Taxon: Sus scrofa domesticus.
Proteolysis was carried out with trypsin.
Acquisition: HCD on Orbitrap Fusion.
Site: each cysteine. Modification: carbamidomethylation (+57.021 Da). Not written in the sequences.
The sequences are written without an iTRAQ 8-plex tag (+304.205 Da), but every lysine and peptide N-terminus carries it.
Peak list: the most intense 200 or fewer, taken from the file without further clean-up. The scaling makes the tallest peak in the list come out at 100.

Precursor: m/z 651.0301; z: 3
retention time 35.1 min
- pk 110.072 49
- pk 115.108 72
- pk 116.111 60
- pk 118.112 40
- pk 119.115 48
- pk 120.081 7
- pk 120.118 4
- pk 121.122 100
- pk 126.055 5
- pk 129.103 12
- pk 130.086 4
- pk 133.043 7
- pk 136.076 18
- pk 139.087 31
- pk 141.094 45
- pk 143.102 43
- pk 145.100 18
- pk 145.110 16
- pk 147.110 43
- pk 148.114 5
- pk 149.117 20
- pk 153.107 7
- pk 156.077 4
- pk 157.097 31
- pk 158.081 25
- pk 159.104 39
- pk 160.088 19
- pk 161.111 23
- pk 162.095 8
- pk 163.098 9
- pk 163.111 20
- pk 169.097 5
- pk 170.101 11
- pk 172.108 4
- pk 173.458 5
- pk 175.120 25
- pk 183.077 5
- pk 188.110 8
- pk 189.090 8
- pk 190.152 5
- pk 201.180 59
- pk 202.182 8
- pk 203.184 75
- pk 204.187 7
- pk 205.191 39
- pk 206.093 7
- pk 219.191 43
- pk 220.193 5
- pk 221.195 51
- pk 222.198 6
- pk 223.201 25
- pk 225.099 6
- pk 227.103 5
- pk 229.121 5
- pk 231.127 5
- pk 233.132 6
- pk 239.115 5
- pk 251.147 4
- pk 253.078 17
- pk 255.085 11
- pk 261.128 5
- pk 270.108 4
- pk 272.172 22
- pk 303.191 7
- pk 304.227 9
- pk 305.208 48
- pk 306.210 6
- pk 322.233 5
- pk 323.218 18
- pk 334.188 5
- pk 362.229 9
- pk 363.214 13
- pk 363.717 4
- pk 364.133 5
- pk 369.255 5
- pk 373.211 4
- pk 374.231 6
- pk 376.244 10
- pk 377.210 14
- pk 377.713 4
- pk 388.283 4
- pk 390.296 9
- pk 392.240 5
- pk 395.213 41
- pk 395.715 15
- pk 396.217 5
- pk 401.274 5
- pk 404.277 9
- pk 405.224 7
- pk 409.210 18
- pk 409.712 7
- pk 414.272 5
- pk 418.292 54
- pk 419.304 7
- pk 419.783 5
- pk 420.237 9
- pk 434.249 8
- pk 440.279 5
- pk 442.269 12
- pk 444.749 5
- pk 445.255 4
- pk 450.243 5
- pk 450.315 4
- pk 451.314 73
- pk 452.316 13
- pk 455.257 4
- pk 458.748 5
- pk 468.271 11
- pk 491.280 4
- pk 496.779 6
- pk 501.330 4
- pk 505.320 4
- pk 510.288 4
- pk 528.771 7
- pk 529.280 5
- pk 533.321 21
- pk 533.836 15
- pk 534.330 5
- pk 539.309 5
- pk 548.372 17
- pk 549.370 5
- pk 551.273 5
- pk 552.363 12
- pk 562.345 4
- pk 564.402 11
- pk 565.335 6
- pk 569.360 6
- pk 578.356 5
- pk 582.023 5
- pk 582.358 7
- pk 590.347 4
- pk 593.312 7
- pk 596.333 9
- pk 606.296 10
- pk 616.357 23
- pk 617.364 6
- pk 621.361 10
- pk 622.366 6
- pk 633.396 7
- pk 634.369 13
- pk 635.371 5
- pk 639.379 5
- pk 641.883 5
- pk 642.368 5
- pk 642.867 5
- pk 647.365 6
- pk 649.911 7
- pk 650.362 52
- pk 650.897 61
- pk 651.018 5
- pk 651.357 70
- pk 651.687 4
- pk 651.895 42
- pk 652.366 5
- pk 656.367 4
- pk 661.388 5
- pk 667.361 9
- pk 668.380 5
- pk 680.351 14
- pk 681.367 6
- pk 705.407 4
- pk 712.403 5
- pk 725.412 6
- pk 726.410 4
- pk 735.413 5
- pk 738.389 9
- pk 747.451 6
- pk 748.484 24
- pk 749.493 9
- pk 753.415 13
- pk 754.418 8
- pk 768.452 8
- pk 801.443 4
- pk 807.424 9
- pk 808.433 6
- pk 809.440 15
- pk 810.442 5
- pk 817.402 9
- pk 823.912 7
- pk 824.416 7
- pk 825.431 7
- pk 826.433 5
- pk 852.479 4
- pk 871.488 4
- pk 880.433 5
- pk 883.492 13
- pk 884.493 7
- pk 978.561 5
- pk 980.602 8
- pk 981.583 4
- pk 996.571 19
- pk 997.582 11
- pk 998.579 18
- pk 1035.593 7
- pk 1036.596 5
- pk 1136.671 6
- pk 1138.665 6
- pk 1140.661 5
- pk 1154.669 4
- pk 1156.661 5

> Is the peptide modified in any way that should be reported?
Yes. Reportable: oxidation on M2.

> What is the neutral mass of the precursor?
1950.068 Da, from (m/z − 1.00728) × 3.

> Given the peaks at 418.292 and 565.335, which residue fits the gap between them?
Spacing 147.043 -> methionine (M) with oxidation, residue mass 147.035.

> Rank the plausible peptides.
LM[+15.9949]DHVGTEPSIK
Match confidence: 99%

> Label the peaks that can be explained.
| m/z | ion |
|---|---|
| 110.072 | imm H |
| 115.108 | reporter |
| 116.111 | reporter |
| 118.112 | reporter |
| 119.115 | reporter |
| 120.118 | reporter |
| 121.122 | reporter |
| 390.296 | a1 |
| 409.210 | b4^2 |
| 409.712 | b4^2 iso1 |
| 418.292 | b1 |
| 451.314 | y1 |
| 452.316 | y1 iso1 |
| 458.748 | b5^2 |
| 501.330 | b2-64 |
| 528.771 | b7-18^2 |
| 564.402 | y2 |
| 565.335 | b2 |
| 616.357 | b3-64 |
| 617.364 | b3-64 iso1 |
| 680.351 | b3 |
| 748.484 | y4 |
| 749.493 | y4 iso1 |
| 753.415 | b4-64 |
| 754.418 | b4-64 iso1 |
| 817.402 | b4 |
| 852.479 | b5-64 |
| 978.561 | y6 |
| 1035.593 | y7 |
| 1036.596 | y7 iso1 |

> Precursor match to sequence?
Using the theoretical m/z of 651.0308, one obtains an error of -1.1 ppm.

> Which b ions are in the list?
b1, b2, b3, b4 and b5.

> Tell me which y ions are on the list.
y1, y2, y4, y6 and y7.